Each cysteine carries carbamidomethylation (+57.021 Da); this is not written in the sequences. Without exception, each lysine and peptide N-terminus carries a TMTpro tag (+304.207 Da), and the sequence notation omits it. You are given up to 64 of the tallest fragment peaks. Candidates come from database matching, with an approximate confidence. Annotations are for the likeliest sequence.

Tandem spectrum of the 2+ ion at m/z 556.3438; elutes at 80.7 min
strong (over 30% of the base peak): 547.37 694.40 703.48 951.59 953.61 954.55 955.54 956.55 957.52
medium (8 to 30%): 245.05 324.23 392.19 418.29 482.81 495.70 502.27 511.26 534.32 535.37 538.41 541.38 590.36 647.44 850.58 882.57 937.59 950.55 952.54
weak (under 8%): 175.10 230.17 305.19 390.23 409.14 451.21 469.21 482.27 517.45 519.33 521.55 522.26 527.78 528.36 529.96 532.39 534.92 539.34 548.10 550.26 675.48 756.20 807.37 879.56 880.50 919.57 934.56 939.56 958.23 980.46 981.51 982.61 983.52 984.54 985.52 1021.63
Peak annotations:
ion	m/z
precursor-H2O++	547.37
b4+	703.48
y6+	694.40
b5+	850.58
b1+	418.29
b6+	937.59
b3+	590.36
y3-NH3+	392.19
y2-NH3+	245.05
y1+	175.10
b2+	519.33
a1+	390.23
y4+	522.26
y3+	409.14
b6-H2O+	919.57
a4+	675.48
Matches:
1. ITALFSR: confident
Mods: only the fixed ones
Molecular formula: C45[13C]7H87N11[15N]2O13
Monoisotopic mass: 1110.6722 Da
Intensity explained: 29%
Bonds covered: 6 of 6
From protein: Acetolactate synthase small subunit (KY5_5672, A0A291QFX6)
Location: 21-27
Species: Streptomyces formicae
Order not shown by the fragments: none

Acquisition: Taxon: Streptomyces formicae. The sample: material: whole-cell biomass; medium: SFM agar; time: 5 days growth. For digestion, trypsin was used. Measured on Orbitrap Eclipse (CID). The fragment scans are low resolution (about ±0.5 m/z).